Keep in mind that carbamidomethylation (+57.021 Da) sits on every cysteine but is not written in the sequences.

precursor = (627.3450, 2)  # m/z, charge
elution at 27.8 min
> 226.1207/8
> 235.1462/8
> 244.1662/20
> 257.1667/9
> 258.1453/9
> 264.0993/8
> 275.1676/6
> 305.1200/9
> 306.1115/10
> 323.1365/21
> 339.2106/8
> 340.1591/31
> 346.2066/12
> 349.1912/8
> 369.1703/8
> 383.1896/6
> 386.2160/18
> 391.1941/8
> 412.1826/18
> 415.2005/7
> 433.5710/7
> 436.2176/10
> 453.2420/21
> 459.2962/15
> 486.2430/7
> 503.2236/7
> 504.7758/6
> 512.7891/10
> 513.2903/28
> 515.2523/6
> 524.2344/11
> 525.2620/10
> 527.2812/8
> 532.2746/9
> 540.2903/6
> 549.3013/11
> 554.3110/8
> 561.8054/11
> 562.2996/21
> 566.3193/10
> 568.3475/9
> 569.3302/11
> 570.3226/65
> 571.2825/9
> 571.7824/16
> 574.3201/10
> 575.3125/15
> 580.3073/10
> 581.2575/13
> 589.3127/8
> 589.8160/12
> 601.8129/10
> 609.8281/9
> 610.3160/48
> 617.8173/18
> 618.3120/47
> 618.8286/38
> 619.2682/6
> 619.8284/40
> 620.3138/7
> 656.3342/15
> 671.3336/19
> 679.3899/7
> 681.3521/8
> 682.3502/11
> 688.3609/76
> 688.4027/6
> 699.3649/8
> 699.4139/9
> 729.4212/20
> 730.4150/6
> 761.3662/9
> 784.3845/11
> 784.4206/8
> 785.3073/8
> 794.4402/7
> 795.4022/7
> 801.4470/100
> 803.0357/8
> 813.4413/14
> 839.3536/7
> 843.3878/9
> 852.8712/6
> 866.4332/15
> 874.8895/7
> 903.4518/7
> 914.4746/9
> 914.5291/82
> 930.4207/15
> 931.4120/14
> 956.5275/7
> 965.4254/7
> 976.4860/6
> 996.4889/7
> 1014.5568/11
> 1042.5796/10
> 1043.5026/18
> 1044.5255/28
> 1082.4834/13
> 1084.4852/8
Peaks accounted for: y2 at 275.1676 | y3 at 346.2066 | y4 at 459.2962 | y5 at 574.3201 | y6 at 688.3609 | y7 at 801.4470 | y8 at 914.5291 | y9 at 1042.5796 | y10 2+ at 570.3226 | b3 at 340.1591 | b4 at 453.2420 | b5 at 566.3193 | b7 at 795.4022 | y2-NH3 at 258.1453 | y6-NH3 at 671.3336 | y7-NH3 at 784.4206 | y9-H2O 2+ at 512.7891 | y9-NH3 2+ at 513.2903 | y10-NH3 2+ at 561.8054 | b3-NH3 at 323.1365 | b4-NH3 at 436.2176 | b5-NH3 at 549.3013 | parent-NH3 2+ at 618.8286 | internal PQLIND at 681.3521
Proposed peptides:
1. NPQLINDLAQK (prob. 99%)
PTMs: none | Chemical formula: C54H92N16O18 | Matched intensity: 41% | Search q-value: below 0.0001 | Measured neutral mass: 1252.675 Da | Order not shown by the fragments: Q10-K11

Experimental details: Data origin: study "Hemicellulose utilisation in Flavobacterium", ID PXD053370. Sample organism: Flavobacterium sp. F52. Experimental condition: material: whole cells; medium: minimal A medium with glucose. Digestion was done with trypsin. Tandem mass spectra were obtained on Orbitrap Fusion.